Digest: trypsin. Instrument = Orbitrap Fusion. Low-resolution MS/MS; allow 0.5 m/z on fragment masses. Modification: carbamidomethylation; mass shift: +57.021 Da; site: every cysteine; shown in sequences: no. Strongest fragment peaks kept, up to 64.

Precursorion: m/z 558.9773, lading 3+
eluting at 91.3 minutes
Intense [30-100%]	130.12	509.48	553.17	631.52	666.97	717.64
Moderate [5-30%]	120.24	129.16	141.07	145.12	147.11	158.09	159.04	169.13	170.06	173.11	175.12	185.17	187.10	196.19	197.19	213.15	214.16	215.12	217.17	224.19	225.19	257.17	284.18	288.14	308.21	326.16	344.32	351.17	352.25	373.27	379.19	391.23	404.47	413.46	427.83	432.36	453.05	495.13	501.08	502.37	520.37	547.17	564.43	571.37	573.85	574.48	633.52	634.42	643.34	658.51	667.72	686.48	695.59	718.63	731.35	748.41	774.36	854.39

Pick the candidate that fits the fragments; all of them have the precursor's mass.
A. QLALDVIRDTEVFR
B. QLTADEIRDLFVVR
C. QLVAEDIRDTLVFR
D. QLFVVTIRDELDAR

The answer is QLTADEIRDLFVVR, option B.

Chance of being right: 99%
Ion assignments:
120.24,immonium F
158.09,y1-NH3
175.12,y1
187.10,y3^2
214.16,a2
224.19,b2-H2O
257.17,y2-NH3
326.16,b3-NH3
373.27,y3
453.05,y7^2
502.37,y4-H2O
509.48,y8^2
520.37,y4
553.17,parent-H2O^3
573.85,y9^2
631.52,y10^2
633.52,y5
666.97,y11^2
717.64,y12^2
748.41,y6
774.36,y13^2